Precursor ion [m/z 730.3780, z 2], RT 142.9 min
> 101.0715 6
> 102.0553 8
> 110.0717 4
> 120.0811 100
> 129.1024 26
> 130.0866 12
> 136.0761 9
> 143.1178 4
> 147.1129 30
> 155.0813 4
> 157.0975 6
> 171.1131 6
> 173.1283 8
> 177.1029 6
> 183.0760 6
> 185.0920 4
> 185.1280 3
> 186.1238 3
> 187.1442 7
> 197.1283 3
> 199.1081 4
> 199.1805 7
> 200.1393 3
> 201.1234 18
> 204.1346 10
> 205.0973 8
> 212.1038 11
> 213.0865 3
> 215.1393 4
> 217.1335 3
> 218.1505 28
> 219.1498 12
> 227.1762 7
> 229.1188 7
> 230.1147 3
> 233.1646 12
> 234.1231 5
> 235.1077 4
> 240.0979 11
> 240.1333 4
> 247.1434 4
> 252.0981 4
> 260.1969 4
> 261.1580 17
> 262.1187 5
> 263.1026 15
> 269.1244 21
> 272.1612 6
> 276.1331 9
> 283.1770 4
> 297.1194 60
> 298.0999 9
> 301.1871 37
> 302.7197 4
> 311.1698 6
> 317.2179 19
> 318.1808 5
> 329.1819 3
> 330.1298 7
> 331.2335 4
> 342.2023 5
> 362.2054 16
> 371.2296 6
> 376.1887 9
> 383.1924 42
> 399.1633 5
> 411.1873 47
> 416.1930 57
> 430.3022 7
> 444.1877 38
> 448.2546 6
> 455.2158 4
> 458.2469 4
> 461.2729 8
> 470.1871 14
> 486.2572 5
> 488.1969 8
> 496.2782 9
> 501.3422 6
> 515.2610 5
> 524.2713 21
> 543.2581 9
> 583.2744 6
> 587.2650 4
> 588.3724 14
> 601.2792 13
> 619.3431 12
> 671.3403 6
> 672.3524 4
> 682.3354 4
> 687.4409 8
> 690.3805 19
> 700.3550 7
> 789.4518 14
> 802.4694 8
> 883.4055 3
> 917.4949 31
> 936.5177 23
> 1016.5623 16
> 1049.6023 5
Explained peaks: y1 +K (147.1129), y2 +A (218.1505), y3 +V (317.2179), y4 +L (430.3022), y5 +A (501.3422), y6 +S (588.3724), y7 +V (687.4409), y8 +D (802.4694), y9 +D (917.4949), y10 +V (1016.5623), b2 +(pyro)-QA (183.0760), b3 +G (240.0979), b4 +G (297.1194), b5 +F (444.1877), b6 +V (543.2581), y1-H2O (129.1024), y1-NH3 (130.0866), y2-H2O (200.1393), y2-NH3 (201.1234), a2 (155.0813), a3 (212.1038), a4 (269.1244), a5 (416.1930), a6 (515.2610), int(GGF) (262.1187), int(SAL) (272.1612), int(VDD) (330.1298), int(VSAL) (371.2296), imm. Q (101.0715), imm. F (120.0811)
Possible identities:
1. (pyro)-QAGGFVDDVSALVAK 99%
Elemental formula: C65H102N16O22
Calculated mass: 1458.7355 Da
Bond coverage: 13 of 14
Measured neutral mass: 1458.741 Da
Residues whose order the peaks leave open: Q1-A2

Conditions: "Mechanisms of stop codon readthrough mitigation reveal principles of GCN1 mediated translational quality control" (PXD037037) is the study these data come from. The study covers Caenorhabditis elegans and Homo sapiens. The peptides come from proteins digested with trypsin. Acquisition details: instrument Q Exactive HF, fragmentation HCD.